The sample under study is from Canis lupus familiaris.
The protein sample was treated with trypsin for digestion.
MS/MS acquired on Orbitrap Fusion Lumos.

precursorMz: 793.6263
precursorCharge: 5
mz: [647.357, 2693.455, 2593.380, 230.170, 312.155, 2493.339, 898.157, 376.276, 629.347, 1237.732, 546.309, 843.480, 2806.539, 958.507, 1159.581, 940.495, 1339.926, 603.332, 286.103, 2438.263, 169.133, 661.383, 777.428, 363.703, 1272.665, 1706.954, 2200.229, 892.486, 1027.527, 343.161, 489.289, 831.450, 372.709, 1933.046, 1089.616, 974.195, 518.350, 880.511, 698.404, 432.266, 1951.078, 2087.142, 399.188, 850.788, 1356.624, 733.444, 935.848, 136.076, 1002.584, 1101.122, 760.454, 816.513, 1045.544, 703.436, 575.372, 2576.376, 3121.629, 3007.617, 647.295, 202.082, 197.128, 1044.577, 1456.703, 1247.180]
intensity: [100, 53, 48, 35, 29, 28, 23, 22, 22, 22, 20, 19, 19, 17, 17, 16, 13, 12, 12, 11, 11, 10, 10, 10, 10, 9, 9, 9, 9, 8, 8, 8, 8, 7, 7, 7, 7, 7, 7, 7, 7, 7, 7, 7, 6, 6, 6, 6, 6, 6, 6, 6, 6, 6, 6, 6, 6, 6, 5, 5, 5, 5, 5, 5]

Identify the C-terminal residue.
Lysine (K)

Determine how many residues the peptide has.
30 amino acid residues.

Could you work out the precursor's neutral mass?
3963.095 Da. Working: subtract the proton mass 1.00728 from the m/z, then multiply by 5.

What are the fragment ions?
y1 +K[TMT6plex]: 376.28
y3 +AA: 518.35
y5 +SQ: 733.44
y6 +F: 880.51
y11: 1706.95
y14 +HSR: 2087.14
y15 +L: 2200.23
y17^3 +YE: 831.45
y18 +T: 2593.38
y19^3 +V: 898.16
y20^3 +L: 935.85
y23 +DSN: 3121.63
b2 +[TMT6plex]-TT: 432.27
b3 +G: 489.29
b4 +G: 546.31
b5 +T: 647.36
b7 +PV: 843.48
b8 +D: 958.51
b9 +S: 1045.54
b10 +N: 1159.58
b11 +L: 1272.67
y13-NH3: 1933.05
y18-NH3: 2576.38
b5-H2O: 629.35
b8-H2O: 940.50
b9-H2O: 1027.53
PV-CO internal: 169.13
PV internal: 197.13
SN internal: 202.08
PVD internal: 312.16
PVDS internal: 399.19
immonium Y: 136.08
intact tag: 230.17

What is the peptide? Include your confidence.
[TMT6plex]-TTGGTPVDSNLVTYELHSRPEQDK[TMT6plex]FSQAAK[TMT6plex], firm